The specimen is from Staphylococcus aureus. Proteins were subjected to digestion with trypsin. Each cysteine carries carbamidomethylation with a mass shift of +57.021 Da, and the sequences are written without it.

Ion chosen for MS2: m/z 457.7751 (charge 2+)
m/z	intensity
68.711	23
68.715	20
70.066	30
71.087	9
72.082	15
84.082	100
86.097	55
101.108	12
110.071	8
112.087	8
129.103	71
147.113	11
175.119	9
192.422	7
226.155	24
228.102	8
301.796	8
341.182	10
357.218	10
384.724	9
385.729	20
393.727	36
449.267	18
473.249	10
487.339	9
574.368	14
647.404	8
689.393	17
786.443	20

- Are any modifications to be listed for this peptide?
  Yes, this peptide carries deamidation on N3.

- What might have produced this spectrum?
  #1 KPN(deam)SALRK (firm, 99%)

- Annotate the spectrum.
  70.066	immonium P
84.082	immonium K-NH3
86.097	immonium L/I
101.108	a1
112.087	immonium R-NH3
129.103	y1-H2O
147.113	y1
226.155	b2
341.182	b3
384.724	b7++
393.727	y7++
449.267	precursor-NH3++
487.339	y4
574.368	y5
689.393	y6
786.443	y7

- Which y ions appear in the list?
  y1, y4, y5, y6 and y7.

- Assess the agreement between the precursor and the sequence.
  Theoretical m/z = 457.7745, thus error = +1.2 ppm.

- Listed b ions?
  b2, b3 and b7.

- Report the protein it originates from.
  Small ribosomal subunit protein uS12 (rpsL, P0A0G7), residues 57 to 64.